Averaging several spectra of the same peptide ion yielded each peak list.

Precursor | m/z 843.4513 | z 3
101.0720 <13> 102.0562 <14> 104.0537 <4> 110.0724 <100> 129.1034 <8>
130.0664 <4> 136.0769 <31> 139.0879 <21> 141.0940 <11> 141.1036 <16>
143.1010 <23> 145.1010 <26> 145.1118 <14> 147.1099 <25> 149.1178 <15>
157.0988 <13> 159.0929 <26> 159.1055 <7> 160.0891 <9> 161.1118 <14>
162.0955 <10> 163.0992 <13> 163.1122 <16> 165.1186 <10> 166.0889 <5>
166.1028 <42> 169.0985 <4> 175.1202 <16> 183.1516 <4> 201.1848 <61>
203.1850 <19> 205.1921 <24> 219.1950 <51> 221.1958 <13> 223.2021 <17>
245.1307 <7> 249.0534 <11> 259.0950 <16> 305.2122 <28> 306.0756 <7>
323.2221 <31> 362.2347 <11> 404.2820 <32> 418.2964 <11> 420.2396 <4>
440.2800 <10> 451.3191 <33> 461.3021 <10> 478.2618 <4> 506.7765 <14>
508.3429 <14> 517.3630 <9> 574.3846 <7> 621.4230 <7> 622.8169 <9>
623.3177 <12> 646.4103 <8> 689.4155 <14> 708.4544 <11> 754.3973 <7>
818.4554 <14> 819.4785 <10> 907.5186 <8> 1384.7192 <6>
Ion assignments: 101.0720 is Imm-Q; 102.0562 is Imm-E; 110.0724 is Imm-H; 136.0769 is Imm-Y; 159.0929 is Imm-W; 305.2122 is cleaved tag; 362.2347 is b1; 451.3191 is y1; 461.3021 is b2; 478.2618 is b6^2+; 506.7765 is b7^2+; 508.3429 is y2; 574.3846 is b3; 621.4230 is y3; 622.8169 is b9-H2O^2+; 623.3177 is b9-H2O^2+ 13C; 689.4155 is b4; 708.4544 is y4; 818.4554 is b5; 819.4785 is y5-NH3
Suggested sequence: [iTRAQ8plex]-GVIDEHGYSPFWQSLGK[iTRAQ8plex], 99%
Modified residues: an iTRAQ 8-plex tag on the N-terminus and an iTRAQ 8-plex tag on K17; Formula: C103[13C]14H174N28[15N]2O32; Monoisotopic mass: 2527.3321 Da; Cleavages seen: 11 of 16; Protein's organism: Escherichia coli

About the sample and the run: The sample was obtained from Escherichia coli. Spectra were acquired by HCD fragmentation.